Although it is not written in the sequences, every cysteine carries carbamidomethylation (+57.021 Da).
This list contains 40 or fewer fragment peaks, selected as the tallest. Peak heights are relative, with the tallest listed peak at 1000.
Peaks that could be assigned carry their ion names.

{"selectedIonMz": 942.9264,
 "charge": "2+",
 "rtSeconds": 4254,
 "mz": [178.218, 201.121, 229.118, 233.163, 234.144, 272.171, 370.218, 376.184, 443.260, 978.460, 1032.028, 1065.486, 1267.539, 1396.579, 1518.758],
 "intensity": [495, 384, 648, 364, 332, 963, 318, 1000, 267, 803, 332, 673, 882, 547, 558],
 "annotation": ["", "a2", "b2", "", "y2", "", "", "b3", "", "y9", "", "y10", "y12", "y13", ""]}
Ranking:
#1 LDFIESDSPCSSEALSK, probability 90%
Molecular formula: C79H125N19O32S
Mass error: -4.0 ppm
Intensity explained: 62%
From protein: Eukaryotic translation initiation factor 4 gamma 3 (EIF4G3, O43432)
Protein positions: 1402-1418
Stretches of unproven order: L1-D2, S6-D7, P9-L15, S16-K17

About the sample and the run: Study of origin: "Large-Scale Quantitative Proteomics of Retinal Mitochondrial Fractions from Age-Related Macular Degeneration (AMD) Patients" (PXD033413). Origin (species): Homo sapiens. The protease here was trypsin. For these measurements the instrument was Orbitrap Fusion Lumos.